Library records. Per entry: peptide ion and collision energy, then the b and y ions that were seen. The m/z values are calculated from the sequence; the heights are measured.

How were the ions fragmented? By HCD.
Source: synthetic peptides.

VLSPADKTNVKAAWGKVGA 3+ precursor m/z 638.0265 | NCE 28
147.08 4 y2
213.16 71 b2
246.14 6 y3
300.19 29 b3
374.24 4 y4
431.26 13 y5
444.26 6 y9++
493.79 1 y10++
513.28 1 b10++
577.33 3 b11++
601.34 3 y12++
612.85 5 b12++
617.34 16 y6
648.37 5 b13++
665.39 10 y13++
688.38 13 y7
722.90 8 y14++
741.41 3 b14++
758.42 10 y15++
759.41 22 y8
806.94 79 y16++
812.45 1 b8
833.97 10 b16++
850.46 100 y17++
887.51 6 y9
907.00 9 y18++
926.49 3 b9
1025.56 4 b10
1100.62 3 y11
1201.67 1 y12

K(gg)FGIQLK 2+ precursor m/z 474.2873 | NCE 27
147.11 28 y1
260.20 19 y2
388.26 13 y3
390.21 20 b2
447.24 6 b3
501.34 4 y4
558.36 100 y5
560.32 13 b4
688.38 17 b5
705.43 48 y6
801.46 13 b6

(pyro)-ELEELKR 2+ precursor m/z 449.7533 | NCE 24
175.12 59 y1
225.12 34 b2
273.17 25 y4++
303.21 62 y2
337.70 60 y5++
354.17 53 b3
394.24 11 y6++
416.30 100 y3
483.21 53 b4
545.34 74 y4
596.29 6 b5
674.38 32 y5

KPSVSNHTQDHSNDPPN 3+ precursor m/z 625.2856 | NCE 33
133.06 2 y1
226.15 6 b2
230.11 66 y2
327.17 82 y3
375.70 2 b7++
412.26 2 b4
426.22 2 b8++
442.19 2 y4
547.76 1 b10++
613.33 2 b6
616.29 6 b11++
659.81 4 b12++
716.83 8 b13++
750.39 2 b7
774.35 100 b14++
822.87 24 b15++
873.38 2 y16++
1094.52 3 b10

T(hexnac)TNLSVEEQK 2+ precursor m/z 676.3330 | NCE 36
147.11 10 y1
275.17 28 y2
404.21 29 y3
533.26 78 y4
632.33 45 y5
719.36 100 y6
720.34 18 b5
832.44 34 y7
946.48 44 y8
1047.53 3 y9

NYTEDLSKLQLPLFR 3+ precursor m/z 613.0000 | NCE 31
175.12 10 y1
266.67 13 y4++
278.11 26 b2
322.19 4 y2
379.16 7 b3
435.27 5 y3
507.83 11 y8++
532.32 92 y4
551.34 16 y9++
607.88 13 y10++
645.41 38 y5
665.40 33 y11++
729.92 33 y12++
773.47 50 y6
780.44 100 y13++
861.97 5 y14++
886.55 48 y7
1014.65 15 y8
1064.53 2 b9
1101.68 17 y9
1214.76 2 y10
1329.79 2 y11

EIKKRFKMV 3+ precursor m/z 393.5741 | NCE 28
118.09 20 y1
249.13 5 y2
340.70 2 y5++
401.75 5 b6++
404.75 10 y6++
465.80 9 b7++
468.79 28 y7++
525.34 6 y8++
531.32 100 b8++
680.39 1 y5
808.49 2 y6
930.59 1 b7

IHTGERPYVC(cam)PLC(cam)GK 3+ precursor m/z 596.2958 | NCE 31
147.11 7 y1
204.13 12 y2
251.15 48 b2
352.20 5 b3
364.16 17 y3
477.25 3 y4
527.28 2 b9++
547.26 2 y9++
574.30 12 y5
607.29 6 b10++
625.31 2 y10++
655.82 2 b11++
689.83 1 y11++
718.34 22 y12++
734.33 5 y6
768.87 100 y13++
837.40 6 y14++
1093.52 7 y9

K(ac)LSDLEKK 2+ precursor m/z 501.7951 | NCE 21
147.11 16 y1
275.21 43 y2
284.20 37 b2
371.23 8 b3
404.25 3 y3
486.26 18 b4
517.33 17 y4
599.34 5 b5
632.36 9 y5
719.39 100 y6
728.38 31 b6
832.48 13 y7
856.48 9 b7

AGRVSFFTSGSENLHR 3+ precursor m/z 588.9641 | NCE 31
175.12 50 y1
285.17 6 b3
312.18 19 y2
378.19 10 y6++
383.21 20 b7++
406.70 8 y7++
425.26 10 y3
433.73 9 b8++
450.22 21 y8++
471.27 7 b5
500.74 11 y9++
539.30 36 y4
618.34 93 b6
668.35 24 y5
755.38 40 y6
765.40 85 b7
812.40 94 y7
866.45 37 b8
899.43 100 y8
1000.48 45 y9
1010.51 8 b10